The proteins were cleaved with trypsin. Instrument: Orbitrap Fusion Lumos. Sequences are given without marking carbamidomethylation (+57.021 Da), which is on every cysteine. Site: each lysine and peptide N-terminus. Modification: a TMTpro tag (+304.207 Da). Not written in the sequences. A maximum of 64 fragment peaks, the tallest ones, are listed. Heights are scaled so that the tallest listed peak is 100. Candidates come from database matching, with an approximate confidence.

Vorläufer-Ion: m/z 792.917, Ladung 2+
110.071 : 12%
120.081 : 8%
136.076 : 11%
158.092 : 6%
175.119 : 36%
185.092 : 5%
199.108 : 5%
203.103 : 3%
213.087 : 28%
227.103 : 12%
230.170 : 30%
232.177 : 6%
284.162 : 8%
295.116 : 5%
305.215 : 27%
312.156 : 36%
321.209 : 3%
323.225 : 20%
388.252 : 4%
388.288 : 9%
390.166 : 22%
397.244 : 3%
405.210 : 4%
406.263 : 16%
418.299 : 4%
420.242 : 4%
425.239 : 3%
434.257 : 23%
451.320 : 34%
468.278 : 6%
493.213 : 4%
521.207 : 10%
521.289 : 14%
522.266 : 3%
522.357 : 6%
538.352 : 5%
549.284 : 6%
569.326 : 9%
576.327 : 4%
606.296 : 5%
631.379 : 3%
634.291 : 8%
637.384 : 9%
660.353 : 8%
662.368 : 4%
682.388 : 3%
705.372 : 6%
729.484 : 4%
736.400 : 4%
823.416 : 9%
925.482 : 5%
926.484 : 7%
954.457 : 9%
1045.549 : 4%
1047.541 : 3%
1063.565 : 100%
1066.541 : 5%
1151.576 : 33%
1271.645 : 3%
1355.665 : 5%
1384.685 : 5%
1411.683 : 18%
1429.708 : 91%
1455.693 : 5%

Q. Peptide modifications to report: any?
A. No, nothing to report.

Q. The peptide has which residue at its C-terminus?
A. Arginine, symbol R.

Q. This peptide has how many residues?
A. 10 amino acid residues.

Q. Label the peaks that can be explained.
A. 175.119: y1, 405.210: y3, 631.379: y5, 925.482: y7, 1151.576: y9, 434.257: b1, 660.353: b3, 823.416: b4, 954.457: b5, 158.092: y1-NH3, 406.263: a1, 390.166: internal-PEY, 521.207: internal-PEYM, 634.291: internal-PEYML, 136.076: imm Y, 305.215: intact tag

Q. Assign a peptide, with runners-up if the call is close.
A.
#1 EPEYMLLTER: very strong

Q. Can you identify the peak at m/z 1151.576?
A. m/z 1151.576, ion y9, the last 9 residues (PEYMLLTER), charge 1+.

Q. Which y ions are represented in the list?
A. y1, y3, y5, y7 and y9.

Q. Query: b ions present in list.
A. b1, b3, b4 and b5.

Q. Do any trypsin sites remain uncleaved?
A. Count: 0.